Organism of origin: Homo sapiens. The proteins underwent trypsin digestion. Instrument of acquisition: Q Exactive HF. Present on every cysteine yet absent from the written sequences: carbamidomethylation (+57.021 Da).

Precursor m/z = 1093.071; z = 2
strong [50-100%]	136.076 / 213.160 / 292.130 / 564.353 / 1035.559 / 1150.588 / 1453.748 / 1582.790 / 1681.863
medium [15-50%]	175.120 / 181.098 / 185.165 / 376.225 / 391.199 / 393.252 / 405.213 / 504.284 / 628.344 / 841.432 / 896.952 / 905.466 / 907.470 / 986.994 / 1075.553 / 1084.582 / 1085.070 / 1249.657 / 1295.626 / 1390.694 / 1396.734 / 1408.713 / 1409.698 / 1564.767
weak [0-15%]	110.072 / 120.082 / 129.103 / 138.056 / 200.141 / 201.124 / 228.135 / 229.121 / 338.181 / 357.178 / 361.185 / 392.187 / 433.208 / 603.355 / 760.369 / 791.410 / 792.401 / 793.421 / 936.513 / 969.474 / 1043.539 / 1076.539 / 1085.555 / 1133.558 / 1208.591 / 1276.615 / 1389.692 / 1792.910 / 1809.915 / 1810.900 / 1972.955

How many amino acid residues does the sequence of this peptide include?
18 residues.

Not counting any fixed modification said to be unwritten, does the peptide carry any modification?
No modification to report.

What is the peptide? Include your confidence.
VLYQVEGFVDKNNDLLYR
Probability: 99%
Other candidates: none in contention

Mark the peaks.
120.08: immonium F
136.08: immonium Y
175.12: y1
185.17: a2
200.14: internal-QV-CO
201.12: internal-VE-CO
213.16: b2
228.14: internal-QV
229.12: internal-VE
292.13: internal-YQ
338.18: y2
357.18: internal-QVE
376.23: b3
391.20: internal-YQV
405.21: internal-LYQ
433.21: internal-VEGF
504.28: b4
564.35: y4
603.36: b5
793.42: y6
841.43: y14^2
896.95: y15-NH3^2
905.47: y15^2
907.47: y7
986.99: y16^2
1035.56: b9
1043.54: y17^2
1133.56: b10-NH3
1150.59: b10
1249.66: y10
1396.73: y11
1453.75: y12
1564.77: y13-H2O
1582.79: y13
1681.86: y14
1792.91: y15-NH3
1809.92: y15

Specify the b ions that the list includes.
b2, b3, b4, b5, b9 and b10.

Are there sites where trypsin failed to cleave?
1 in total, after K11.